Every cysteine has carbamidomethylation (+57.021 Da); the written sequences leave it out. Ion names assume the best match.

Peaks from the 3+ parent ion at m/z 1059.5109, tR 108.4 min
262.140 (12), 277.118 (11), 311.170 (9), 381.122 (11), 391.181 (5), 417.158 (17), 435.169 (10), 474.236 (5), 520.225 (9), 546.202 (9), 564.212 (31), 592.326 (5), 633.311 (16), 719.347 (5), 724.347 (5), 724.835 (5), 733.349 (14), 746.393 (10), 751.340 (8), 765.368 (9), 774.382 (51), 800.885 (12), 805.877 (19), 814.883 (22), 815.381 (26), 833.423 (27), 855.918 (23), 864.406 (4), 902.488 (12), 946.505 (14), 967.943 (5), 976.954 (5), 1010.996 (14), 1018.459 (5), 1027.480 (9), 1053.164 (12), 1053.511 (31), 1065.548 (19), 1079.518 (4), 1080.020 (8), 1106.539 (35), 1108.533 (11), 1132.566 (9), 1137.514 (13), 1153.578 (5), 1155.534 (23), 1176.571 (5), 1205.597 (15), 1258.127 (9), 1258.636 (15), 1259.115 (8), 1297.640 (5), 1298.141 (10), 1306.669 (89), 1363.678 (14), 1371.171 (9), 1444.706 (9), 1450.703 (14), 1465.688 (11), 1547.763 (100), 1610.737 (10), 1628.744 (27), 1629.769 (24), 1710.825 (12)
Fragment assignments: 262.140 y2 | 277.118 internal FE | 311.170 internal PNV | 391.181 y3 | 474.236 internal PNVY | 520.225 y4 | 592.326 internal PPLFH | 633.311 y5 | 746.393 y6 | 765.368 y14-H2O^2 | 774.382 y14^2 | 833.423 y7 | 855.918 y15^2 | 946.505 y8 | 1010.996 y18^2 | 1027.480 b18-NH3^2 | 1053.511 prec-H2O^3 | 1079.518 y19^2 | 1080.020 y19^2 M+1 | 1106.539 y9 | 1205.597 y10 | 1258.127 y22^2 | 1258.636 y22^2 M+1 | 1297.640 y23-H2O^2 | 1298.141 y23-NH3^2 | 1306.669 y11 | 1363.678 y12 | 1371.171 y24^2 | 1444.706 y25^2 | 1450.703 y13 | 1547.763 y14 | 1629.769 b13 | 1710.825 y15
Hits:
#1 CKFEPPLFHPNVYPSGTVCLSILEEDK (0.90)
Modified residues: only the fixed ones
Chemical formula: C144H218N34O43S2
Error: -7.9 ppm
Share of listed intensity explained: 63%
Cleavages seen: 19 of 26
Species: Homo sapiens
Neutral mass: 3175.511 Da
Residues whose order the peaks leave open: C1-K2, E4-P5, P6-F8, P10-V12, D26-K27

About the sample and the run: Sample origin: Homo sapiens. Sample conditions: strain: U2OS; treatment: hydroxyurea; time: 2 h; extract: His10-SUMO-2 conjugate purification (denaturing). The proteins underwent trypsin digestion. Note that fragmentation was by HCD.